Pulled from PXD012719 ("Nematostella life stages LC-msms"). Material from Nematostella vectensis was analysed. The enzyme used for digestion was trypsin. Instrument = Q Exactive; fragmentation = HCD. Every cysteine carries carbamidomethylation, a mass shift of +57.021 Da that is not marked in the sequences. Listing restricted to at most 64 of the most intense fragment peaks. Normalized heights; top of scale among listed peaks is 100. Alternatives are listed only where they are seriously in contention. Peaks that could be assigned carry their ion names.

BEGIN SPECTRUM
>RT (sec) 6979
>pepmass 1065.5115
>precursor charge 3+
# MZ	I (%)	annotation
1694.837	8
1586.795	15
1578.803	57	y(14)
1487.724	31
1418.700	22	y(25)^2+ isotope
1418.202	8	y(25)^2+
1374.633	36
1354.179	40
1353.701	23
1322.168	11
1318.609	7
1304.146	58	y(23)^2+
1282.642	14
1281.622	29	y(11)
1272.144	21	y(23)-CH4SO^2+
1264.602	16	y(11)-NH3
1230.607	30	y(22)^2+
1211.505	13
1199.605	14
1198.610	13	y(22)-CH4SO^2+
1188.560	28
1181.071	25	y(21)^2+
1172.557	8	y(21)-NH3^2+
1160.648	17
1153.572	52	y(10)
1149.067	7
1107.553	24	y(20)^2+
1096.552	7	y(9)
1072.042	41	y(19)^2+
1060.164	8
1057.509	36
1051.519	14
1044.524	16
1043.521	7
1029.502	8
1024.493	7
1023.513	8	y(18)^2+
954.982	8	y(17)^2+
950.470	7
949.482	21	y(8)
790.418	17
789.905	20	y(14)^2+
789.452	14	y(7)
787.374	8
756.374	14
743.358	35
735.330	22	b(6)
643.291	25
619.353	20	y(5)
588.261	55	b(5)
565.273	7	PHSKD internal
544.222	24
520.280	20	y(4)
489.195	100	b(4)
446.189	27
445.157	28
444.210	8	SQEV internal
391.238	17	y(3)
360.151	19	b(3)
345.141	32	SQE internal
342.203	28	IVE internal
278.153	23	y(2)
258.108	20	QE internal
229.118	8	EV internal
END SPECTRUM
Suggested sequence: (carb)-TSQEVFVM(ox)APHSKDPSIQGFCGIVEIMK
Confidence: very likely
Other possibilities: none found
Mods: carbamylation on the N-terminus and oxidation on M8
Molecular formula: C139H220N36O44S3
Monoisotopic mass: 3193.5246 Da
Organism: Nematostella vectensis
Measured neutral mass: 3193.513 Da